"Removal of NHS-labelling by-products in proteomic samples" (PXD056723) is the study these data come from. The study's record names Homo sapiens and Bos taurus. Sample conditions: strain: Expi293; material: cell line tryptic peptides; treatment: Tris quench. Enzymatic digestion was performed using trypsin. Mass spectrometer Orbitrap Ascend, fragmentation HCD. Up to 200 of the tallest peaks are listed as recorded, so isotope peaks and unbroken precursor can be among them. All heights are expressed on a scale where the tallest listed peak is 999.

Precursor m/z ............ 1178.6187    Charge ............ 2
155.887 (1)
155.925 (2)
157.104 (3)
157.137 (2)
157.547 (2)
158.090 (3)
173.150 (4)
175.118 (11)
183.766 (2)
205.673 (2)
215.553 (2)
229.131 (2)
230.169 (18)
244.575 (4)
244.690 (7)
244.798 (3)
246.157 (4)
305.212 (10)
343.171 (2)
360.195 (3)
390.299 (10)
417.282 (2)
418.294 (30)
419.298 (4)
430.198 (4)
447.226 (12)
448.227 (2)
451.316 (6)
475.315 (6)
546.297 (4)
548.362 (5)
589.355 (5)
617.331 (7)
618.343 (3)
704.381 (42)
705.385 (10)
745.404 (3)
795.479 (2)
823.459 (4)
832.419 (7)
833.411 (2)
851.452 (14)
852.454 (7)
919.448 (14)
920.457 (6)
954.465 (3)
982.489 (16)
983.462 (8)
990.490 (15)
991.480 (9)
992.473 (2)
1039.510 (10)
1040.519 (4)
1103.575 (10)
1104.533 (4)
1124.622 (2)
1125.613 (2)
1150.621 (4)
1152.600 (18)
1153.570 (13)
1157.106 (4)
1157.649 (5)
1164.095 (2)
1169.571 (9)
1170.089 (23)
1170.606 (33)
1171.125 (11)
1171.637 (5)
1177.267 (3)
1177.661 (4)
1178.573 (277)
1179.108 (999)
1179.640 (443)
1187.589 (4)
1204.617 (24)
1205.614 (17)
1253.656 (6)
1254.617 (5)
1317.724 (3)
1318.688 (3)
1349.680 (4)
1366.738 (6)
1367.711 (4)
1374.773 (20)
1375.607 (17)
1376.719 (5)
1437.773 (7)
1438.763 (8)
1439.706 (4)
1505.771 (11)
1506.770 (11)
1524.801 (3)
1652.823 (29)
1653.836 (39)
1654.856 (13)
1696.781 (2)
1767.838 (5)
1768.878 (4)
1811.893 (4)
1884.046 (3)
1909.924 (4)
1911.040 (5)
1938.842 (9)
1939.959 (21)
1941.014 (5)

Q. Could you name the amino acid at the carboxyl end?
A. Residue: arginine (R).

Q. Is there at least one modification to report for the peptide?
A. Yes, it bears a TMTpro tag on the N-terminus.

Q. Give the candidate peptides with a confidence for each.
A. [TMTpro]-LGNDFMGITLASSQAVSNAR, probability 0.90

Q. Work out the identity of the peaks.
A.
175.118 y1
246.157 y2
360.195 y3
447.226 y4
546.297 y5
617.331 y6
745.404 y7
832.419 y8
919.448 y9
990.490 y10
1103.575 y11
1204.617 y12
1317.724 y13
1505.771 y15
1652.823 y16
1767.838 y17
418.294 b1
475.315 b2
589.355 b3
704.381 b4
851.452 b5
982.489 b6
1039.510 b7
1152.600 b8
1253.656 b9
1366.738 b10
1437.773 b11
1524.801 b12
158.090 y1-NH3
229.131 y2-NH3
343.171 y3-NH3
430.198 y4-NH3
1187.589 y12-NH3
1349.680 b10-NH3
390.299 a1
823.459 a5
1170.089 precursor-NH3²⁺
305.212 cleaved tag
419.298 b1 iso1
448.227 y4 iso1
705.385 b4 iso1
852.454 b5 iso1
920.457 y9 iso1
1040.519 b7 iso1
1205.614 y12 iso1
1506.770 y15 iso1
1653.836 y16 iso1

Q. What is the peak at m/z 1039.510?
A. The annotation at m/z 1039.510 is b7, which stands for the first 7 residues (LGNDFMG), charge 1+.

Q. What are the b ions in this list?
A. b1, b2, b3, b4, b5, b6, b7, b8, b9, b10, b11 and b12.